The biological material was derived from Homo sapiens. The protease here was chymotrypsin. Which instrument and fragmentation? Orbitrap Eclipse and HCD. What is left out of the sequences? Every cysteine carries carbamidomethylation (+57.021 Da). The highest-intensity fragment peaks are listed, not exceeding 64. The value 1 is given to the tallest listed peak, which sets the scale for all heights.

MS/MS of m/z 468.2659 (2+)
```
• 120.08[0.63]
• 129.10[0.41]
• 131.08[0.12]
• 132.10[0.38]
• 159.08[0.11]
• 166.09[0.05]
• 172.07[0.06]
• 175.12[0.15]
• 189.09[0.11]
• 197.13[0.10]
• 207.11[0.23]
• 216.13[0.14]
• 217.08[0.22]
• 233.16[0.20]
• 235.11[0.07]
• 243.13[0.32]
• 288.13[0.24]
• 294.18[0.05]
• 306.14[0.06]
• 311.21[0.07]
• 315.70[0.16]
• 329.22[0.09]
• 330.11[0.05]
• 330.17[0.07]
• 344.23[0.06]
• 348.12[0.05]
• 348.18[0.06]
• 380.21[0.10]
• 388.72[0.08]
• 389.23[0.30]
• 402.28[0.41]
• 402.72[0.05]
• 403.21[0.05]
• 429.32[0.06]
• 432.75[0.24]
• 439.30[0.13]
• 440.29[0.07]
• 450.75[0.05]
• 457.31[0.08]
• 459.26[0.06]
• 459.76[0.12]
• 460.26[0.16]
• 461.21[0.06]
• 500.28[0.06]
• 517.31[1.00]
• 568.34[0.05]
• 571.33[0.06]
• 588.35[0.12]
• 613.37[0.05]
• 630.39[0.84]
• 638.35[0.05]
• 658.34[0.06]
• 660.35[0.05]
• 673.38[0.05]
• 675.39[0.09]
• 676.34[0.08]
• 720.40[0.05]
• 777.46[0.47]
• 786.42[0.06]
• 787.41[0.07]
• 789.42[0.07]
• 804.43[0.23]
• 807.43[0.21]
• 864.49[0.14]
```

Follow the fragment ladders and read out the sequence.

Converting the precursor at m/z 468.2659 (2+) to neutral mass gives 934.517 Da.

y ladder (C-terminus first), start = water + proton (19.018):
y1 132.10: +113.08 = L/I
y3 348.18: +216.08 = possibly D + T, or E + S
y ion 720.40: +372.22 = a stretch of undetermined residues
y ion 807.43: +87.03 = S
Step from the final y ion to the whole peptide (MH+): 128.09 = K

The b series goes from the N-terminus, and its starting value is a proton (1.007):
b2 216.13: +215.12 = possibly K + S
b3 344.23: +128.10 = K
b4 457.31: +113.08 = L/I
b5 588.35: +131.04 = M
b6 675.39: +87.04 = S
b7 804.43: +129.04 = E
Gap from the last b ion to MH+ - H2O: 113.08 = L/I

The match is KSKIMSEL (calculated mass 934.516 Da). The mass differences alone cannot distinguish L from I.

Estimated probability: 0.99
Marked peaks: y1 (132.10); y3 (348.18); y6 (720.40); y7 (807.43); b2 (216.13); b3 (344.23); b4 (457.31); b5 (588.35); b6 (675.39); b7 (804.43); b7 2+ (402.72); y2-H2O (243.13); y3-H2O (330.17); y4-H2O (461.21); y7-H2O (789.42); b4-H2O (439.30); b4-NH3 (440.29); b5-NH3 (571.33); b7-H2O (786.42); a4 (429.32); precursor-H2O 2+ (459.26); precursor-NH3 2+ (459.76); internal SKI-H2O (311.21); internal SKI (329.22); internal MSE-H2O (330.11); internal MSE (348.12); internal SKIM (460.26)